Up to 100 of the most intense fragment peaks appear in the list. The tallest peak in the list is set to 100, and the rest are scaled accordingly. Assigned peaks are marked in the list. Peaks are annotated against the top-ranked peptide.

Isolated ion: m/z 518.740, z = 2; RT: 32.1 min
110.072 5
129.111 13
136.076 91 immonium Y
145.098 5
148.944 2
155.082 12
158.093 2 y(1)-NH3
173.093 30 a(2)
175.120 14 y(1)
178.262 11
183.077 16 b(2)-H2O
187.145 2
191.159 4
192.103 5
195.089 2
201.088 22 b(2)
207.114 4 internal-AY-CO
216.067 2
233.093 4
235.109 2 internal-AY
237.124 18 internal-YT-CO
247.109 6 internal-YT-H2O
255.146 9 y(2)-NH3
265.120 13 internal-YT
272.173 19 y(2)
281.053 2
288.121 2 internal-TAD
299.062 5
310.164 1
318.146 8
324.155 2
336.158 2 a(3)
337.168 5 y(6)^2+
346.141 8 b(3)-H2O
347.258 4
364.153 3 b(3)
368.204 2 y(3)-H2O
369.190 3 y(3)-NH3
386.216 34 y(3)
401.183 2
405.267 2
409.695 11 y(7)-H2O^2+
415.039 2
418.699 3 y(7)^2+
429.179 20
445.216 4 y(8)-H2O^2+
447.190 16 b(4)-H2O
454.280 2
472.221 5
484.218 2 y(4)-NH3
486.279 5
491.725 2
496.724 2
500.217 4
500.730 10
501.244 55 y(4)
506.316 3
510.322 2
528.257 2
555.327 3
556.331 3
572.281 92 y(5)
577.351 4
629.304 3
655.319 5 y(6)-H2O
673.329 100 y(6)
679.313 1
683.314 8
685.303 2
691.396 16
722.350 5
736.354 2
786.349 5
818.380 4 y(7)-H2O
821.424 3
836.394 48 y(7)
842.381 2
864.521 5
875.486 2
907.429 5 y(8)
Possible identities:
1. EAYTADNPR, 99%
Bond coverage: 8 of 8; Protein's organism: Rhizobium etli

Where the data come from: The sample under study is from Rhizobium etli CFN 42. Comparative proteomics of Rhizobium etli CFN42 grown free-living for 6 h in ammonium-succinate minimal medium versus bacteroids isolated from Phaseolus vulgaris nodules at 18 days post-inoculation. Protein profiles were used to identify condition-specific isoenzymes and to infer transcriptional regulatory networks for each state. Sample conditions: strain: CFN42; material: bacteroids from root nodules; setting: symbiosis with Phaseolus vulgaris; time: 18 days post-inoculation. The proteins were cleaved with trypsin. Acquired on LTQ with HCD.